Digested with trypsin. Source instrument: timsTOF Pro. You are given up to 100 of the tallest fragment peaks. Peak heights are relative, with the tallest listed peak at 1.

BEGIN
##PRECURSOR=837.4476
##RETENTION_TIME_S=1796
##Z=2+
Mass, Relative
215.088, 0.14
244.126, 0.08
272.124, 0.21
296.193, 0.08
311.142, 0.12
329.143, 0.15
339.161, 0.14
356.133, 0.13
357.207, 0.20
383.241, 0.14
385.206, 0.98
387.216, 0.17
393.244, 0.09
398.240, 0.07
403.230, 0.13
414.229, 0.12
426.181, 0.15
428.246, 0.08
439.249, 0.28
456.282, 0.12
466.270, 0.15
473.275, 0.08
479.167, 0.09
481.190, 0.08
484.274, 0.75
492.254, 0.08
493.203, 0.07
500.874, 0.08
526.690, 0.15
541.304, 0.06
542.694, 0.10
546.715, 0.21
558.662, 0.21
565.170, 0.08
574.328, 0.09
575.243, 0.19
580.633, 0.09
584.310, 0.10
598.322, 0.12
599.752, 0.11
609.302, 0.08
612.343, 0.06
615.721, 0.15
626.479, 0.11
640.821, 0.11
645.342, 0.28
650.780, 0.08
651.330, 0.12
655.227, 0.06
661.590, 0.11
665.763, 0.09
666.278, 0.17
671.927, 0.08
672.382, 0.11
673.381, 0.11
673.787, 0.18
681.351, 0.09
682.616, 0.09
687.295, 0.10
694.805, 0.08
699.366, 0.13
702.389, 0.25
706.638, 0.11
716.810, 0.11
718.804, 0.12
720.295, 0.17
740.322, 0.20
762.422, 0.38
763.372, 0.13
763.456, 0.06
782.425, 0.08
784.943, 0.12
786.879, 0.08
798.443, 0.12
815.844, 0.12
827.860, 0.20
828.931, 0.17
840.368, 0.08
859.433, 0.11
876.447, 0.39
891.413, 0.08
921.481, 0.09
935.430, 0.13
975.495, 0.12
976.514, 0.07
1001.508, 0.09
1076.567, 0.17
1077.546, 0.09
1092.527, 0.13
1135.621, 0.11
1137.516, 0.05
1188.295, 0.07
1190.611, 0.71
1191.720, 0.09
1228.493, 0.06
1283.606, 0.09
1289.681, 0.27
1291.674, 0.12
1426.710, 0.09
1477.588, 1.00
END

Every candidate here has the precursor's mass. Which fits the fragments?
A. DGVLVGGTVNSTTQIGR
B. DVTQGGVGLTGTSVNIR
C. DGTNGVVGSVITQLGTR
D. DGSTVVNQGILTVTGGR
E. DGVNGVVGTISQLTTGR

A, that is, DGVLVGGTVNSTTQIGR.

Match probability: 99%
Peaks accounted for: a3 = 244.126, b3 = 272.124, b4 = 385.206, a5 = 456.282, b5-H2O = 466.270, y4 = 473.275, b5 = 484.274, b6 = 541.304, y5 = 574.328, b7 = 598.322, y13^2 = 645.342, b8-H2O = 681.351, b8 = 699.366, y7 = 762.422, b9 = 798.443, precursor-NH3^2 = 828.931, y8-NH3 = 859.433, y8 = 876.447, y10 = 1076.567, y12 = 1190.611, y13 = 1289.681